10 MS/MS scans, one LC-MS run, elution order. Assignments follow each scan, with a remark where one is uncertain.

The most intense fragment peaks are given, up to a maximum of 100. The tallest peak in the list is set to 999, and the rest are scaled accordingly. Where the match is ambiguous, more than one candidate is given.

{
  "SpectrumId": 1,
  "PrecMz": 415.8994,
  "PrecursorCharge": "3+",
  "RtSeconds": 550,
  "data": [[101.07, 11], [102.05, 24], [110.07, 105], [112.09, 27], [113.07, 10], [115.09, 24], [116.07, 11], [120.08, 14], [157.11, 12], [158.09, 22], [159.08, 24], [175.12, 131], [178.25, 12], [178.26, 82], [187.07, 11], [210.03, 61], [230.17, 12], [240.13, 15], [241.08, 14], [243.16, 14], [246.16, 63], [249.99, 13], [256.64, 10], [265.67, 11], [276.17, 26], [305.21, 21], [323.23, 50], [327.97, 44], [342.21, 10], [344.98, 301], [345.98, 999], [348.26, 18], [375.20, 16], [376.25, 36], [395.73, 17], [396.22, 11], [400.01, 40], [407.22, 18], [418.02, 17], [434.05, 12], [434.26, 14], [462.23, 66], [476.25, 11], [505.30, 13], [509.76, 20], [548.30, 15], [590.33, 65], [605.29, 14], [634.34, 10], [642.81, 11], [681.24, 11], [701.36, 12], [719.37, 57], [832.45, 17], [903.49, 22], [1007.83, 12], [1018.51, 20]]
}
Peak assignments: none
Suggested sequence: unknown
Observed mass: 1244.676 Da

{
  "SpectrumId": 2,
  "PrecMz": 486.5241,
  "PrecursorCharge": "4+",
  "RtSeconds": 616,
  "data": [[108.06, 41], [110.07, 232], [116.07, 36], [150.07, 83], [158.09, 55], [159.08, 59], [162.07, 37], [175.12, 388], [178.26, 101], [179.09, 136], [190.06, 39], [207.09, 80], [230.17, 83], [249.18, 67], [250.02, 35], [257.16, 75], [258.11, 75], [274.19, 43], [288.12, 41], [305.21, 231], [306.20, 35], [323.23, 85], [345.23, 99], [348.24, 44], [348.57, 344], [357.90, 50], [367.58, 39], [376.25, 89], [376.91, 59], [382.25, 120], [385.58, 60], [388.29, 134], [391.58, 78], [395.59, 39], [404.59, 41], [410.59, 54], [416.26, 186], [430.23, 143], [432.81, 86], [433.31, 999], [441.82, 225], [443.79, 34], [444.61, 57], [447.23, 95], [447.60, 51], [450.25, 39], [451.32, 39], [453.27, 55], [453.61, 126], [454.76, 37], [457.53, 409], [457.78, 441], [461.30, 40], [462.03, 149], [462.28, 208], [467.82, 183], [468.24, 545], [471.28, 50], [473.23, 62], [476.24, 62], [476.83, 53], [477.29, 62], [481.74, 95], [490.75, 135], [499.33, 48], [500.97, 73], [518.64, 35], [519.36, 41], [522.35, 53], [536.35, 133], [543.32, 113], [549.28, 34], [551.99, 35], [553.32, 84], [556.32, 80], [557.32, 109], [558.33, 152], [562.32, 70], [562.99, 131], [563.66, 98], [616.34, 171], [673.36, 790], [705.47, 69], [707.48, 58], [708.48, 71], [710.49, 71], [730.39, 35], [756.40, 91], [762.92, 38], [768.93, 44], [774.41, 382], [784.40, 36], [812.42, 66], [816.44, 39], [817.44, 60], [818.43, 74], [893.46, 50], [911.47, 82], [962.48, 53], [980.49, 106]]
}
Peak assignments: none
Suggested sequence: unassigned
Observed mass: 1942.067 Da

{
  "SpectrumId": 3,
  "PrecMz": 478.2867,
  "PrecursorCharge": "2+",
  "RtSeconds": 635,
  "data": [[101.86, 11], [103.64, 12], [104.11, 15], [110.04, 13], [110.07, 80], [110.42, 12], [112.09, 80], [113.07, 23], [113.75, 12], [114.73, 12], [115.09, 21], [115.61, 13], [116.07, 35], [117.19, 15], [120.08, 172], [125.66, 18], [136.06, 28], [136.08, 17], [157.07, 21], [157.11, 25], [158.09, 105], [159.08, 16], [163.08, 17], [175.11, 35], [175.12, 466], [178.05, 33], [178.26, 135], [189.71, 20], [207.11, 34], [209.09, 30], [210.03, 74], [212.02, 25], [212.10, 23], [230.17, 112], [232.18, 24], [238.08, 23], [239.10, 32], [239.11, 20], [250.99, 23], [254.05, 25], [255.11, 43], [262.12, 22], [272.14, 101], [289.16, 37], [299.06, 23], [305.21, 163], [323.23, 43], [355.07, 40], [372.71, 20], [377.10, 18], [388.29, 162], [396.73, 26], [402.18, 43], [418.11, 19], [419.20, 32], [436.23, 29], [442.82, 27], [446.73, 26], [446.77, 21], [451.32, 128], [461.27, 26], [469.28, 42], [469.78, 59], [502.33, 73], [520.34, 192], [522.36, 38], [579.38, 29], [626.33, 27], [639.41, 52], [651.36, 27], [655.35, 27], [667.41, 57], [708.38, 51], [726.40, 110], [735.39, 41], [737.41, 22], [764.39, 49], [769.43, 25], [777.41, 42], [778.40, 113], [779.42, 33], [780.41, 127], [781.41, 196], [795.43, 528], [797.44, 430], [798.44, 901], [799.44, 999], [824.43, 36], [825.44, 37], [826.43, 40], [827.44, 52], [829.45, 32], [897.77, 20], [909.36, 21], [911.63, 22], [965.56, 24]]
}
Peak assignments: none
Suggested sequence: no reliable match
Observed mass: 954.559 Da

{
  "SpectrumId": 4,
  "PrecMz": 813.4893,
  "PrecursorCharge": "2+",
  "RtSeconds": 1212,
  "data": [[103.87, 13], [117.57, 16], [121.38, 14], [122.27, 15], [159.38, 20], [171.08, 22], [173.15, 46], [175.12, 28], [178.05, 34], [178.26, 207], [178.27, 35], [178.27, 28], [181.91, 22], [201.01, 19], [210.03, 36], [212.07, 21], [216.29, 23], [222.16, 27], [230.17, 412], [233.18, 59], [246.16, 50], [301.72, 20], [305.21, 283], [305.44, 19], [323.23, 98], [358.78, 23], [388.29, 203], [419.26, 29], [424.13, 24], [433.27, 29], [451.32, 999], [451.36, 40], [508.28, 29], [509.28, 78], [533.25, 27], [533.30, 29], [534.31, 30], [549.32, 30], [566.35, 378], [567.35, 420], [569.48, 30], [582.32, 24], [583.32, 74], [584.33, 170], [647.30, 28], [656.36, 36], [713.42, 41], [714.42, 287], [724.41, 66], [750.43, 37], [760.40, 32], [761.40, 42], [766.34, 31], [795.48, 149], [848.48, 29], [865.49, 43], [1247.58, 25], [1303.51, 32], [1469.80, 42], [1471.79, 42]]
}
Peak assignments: none
Suggested sequence: no confident match
Observed mass: 1624.964 Da

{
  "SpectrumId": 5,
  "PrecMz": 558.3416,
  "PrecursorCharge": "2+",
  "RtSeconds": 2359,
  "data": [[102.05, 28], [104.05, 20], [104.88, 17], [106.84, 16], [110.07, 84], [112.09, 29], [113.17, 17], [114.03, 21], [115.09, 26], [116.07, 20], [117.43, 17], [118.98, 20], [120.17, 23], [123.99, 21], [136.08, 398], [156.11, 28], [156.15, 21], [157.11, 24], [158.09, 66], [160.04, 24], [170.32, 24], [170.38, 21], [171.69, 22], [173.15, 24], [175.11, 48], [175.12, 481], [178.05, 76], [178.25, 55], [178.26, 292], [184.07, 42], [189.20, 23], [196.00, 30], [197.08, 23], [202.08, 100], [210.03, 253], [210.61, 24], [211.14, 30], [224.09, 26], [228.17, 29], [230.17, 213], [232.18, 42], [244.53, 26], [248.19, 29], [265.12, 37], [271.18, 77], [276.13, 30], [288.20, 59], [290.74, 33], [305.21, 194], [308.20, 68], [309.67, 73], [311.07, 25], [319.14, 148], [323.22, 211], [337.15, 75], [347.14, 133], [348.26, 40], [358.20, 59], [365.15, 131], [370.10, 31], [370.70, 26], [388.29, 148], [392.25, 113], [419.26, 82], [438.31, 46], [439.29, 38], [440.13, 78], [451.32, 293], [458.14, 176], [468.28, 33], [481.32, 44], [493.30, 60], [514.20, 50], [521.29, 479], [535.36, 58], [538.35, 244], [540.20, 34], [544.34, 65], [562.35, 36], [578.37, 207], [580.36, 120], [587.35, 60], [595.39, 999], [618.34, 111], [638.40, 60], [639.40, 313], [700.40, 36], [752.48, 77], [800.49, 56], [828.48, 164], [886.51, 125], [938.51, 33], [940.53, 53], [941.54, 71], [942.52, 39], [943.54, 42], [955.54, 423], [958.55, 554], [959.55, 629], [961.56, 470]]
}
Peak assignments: 175.12 -> y1, 288.20 -> y2, 595.39 -> y5, 392.25 -> b1, 521.29 -> b2, 618.34 -> b3, 828.48 -> b5, 157.11 -> y1-H2O, 158.09 -> y1-NH3, 271.18 -> y2-NH3, 481.32 -> y4-NH3, 578.37 -> y5-NH3, 493.30 -> a2, 800.49 -> a5, 308.20 -> int PPL, 102.05 -> E immonium, 112.09 -> R-NH3 immonium, 305.21 -> whole tag
Suggested sequence: (tmtpro)-SEPPLLR
Confidence in the match: 35%
Observed mass: 1114.669 Da

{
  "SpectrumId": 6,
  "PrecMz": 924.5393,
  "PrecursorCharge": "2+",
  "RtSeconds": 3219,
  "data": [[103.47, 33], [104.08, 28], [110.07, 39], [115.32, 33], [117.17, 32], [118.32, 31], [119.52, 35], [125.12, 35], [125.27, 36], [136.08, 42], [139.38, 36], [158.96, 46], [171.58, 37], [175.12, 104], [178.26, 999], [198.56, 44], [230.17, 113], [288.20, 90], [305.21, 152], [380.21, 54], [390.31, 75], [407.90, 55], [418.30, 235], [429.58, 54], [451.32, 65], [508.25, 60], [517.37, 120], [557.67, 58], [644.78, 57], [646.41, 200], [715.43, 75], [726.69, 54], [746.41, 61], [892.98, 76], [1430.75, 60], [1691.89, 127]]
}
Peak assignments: none
Suggested sequence: unidentified
Observed mass: 1847.064 Da

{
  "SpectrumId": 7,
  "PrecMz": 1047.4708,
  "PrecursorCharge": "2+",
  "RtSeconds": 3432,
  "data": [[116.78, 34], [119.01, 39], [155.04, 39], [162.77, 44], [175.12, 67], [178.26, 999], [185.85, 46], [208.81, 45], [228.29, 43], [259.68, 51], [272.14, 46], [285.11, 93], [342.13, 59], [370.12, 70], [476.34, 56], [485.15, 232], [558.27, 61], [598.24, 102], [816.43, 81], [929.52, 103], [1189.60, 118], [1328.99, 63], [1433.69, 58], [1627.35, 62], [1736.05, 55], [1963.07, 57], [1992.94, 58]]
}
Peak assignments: none
Suggested sequence: not identified
Observed mass: 2092.927 Da

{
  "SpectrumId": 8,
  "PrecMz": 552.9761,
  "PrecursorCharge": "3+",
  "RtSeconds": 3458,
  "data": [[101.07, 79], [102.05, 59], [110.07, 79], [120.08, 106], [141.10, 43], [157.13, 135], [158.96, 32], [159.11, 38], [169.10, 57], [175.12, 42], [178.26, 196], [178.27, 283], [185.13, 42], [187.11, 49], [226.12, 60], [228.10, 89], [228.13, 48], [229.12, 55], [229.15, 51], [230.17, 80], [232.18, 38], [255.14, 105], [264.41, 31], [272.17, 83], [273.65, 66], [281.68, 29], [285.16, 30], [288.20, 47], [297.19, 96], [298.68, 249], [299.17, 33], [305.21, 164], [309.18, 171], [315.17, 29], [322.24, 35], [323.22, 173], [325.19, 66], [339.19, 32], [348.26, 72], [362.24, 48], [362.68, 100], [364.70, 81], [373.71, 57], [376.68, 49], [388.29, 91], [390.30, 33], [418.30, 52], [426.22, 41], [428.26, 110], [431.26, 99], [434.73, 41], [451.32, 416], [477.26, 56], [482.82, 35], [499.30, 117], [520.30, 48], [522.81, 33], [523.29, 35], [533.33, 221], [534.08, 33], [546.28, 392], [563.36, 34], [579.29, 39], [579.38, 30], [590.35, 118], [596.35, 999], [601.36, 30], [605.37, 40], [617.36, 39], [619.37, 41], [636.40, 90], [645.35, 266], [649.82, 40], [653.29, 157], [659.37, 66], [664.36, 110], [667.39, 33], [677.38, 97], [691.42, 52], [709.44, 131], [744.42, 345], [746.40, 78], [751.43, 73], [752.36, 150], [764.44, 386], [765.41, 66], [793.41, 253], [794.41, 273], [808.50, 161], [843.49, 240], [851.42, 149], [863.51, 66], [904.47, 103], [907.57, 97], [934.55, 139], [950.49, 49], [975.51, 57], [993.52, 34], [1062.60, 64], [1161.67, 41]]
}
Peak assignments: 451.32 -> y1, 579.38 -> y2, 636.40 -> y3, 751.43 -> y4, 418.30 -> b1, 533.33 -> b2, 664.36 -> b3, 793.41 -> b4, 281.68 -> y2-NH3 2+, 619.37 -> y3-NH3, 390.30 -> a1, 765.41 -> a4, 101.07 -> Q immonium, 102.05 -> E immonium, 305.21 -> whole tag
Suggested sequence: (tmtpro)-LDMEIDGQK(tmtpro)
Confidence in the match: 90%
Bonds covered: 8 of 8; Observed mass: 1655.906 Da

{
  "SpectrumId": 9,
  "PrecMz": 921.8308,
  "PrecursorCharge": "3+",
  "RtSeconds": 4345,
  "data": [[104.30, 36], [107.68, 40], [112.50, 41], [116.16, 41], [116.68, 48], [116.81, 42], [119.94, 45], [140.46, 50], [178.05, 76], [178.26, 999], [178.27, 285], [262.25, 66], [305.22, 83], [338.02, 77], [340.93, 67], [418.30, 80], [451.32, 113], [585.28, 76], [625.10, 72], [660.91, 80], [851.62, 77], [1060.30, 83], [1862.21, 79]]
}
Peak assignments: none
Suggested sequence: unknown
Observed mass: 2762.471 Da

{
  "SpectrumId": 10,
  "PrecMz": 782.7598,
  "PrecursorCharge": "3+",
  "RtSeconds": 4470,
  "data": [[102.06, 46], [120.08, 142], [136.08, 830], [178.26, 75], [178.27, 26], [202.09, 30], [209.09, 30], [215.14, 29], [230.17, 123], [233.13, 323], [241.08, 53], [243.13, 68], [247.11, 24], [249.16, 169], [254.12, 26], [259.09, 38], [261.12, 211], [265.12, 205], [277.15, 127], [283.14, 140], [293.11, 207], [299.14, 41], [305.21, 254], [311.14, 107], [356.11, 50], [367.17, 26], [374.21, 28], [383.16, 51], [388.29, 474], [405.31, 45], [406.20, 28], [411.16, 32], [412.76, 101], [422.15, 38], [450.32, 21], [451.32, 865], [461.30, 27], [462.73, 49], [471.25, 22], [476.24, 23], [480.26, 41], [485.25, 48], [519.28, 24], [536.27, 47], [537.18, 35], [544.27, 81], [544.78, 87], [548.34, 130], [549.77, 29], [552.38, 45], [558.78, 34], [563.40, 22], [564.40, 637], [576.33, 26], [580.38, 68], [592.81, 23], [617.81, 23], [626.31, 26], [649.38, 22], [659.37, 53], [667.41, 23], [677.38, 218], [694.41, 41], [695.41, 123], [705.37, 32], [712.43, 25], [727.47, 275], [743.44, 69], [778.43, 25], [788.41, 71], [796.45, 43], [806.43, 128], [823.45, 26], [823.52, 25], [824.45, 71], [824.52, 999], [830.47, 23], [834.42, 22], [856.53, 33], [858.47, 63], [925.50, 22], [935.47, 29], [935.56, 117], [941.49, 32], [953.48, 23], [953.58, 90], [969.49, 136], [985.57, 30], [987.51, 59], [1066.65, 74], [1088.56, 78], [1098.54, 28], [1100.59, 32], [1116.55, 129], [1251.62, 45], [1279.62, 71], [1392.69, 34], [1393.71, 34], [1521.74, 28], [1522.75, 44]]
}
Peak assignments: none
Suggested sequence: unidentified
Observed mass: 2345.258 Da

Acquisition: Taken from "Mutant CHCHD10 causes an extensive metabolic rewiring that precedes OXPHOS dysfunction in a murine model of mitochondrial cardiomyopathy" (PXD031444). Sample species: Mus musculus. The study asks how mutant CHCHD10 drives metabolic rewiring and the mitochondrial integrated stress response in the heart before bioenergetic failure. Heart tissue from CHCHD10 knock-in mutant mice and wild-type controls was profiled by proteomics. Sample conditions: material: heart. Enzymatic digestion was performed using trypsin. Peptides were fragmented with HCD and the spectra were recorded on Orbitrap Fusion Lumos.